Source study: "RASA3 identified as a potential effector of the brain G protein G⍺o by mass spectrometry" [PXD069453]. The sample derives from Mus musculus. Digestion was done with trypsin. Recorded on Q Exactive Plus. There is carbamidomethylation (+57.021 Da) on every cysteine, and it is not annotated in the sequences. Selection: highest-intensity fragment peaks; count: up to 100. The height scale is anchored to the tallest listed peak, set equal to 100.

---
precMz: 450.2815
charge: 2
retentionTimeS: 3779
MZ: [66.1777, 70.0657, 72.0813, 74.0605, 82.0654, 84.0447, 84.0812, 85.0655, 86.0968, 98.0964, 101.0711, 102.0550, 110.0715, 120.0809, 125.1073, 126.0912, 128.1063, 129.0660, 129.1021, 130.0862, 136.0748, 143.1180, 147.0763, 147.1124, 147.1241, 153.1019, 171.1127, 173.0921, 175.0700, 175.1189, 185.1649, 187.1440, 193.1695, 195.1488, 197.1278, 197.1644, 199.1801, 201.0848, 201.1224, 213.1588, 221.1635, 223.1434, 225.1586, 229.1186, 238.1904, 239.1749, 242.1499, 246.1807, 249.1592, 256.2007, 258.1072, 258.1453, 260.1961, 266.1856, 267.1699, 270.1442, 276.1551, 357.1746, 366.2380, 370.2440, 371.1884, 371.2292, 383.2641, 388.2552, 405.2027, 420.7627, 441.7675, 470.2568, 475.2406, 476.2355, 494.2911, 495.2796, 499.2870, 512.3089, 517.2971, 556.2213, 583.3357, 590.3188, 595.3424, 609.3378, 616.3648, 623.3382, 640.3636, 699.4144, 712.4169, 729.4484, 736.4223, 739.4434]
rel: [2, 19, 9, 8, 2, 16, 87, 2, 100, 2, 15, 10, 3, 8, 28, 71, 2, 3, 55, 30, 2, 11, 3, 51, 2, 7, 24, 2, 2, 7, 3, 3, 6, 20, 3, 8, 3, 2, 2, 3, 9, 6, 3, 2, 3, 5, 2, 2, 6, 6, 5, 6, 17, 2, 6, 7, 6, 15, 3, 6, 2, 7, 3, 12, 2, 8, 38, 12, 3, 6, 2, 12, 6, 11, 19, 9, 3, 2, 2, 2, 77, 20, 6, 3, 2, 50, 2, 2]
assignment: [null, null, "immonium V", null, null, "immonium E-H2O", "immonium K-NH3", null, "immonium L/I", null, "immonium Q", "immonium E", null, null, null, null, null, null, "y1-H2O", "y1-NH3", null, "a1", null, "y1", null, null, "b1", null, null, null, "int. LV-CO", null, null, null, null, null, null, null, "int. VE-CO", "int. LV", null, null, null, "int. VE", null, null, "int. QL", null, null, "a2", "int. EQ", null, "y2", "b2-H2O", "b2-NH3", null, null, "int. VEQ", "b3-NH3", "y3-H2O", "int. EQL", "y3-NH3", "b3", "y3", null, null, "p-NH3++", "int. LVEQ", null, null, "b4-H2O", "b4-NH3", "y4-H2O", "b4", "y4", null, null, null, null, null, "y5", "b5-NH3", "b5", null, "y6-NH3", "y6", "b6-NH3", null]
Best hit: [Acetyl]-KLVEQLK - highly likely, 90%
PTMs: acetylation on the N-terminus; Calculated mass: 898.5488 Da; Backbone bonds with an ion: 6 of 6; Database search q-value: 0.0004; Precursor neutral mass: 898.548 Da; Stretches of unproven order: none